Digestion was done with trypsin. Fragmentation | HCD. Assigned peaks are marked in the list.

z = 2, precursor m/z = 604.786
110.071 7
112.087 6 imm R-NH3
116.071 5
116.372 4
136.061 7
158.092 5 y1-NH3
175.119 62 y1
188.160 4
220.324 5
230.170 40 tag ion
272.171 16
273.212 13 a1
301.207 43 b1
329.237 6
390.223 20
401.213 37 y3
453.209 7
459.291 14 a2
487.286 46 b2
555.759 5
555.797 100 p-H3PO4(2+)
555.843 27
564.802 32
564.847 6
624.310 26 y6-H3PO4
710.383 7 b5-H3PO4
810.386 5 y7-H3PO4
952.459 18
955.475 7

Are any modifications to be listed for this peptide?
Yes - a TMT 6/10/11-plex tag on the N-terminus and phosphorylation on S5.

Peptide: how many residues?
It has 8 residues.

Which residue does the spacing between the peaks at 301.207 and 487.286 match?
The spacing of 186.079 matches tryptophan (W), whose residue mass is 186.079.

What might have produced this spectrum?
[TMT6plex]-AWPGS[Phospho]PER (confident)

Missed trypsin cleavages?
Missed sites: 0.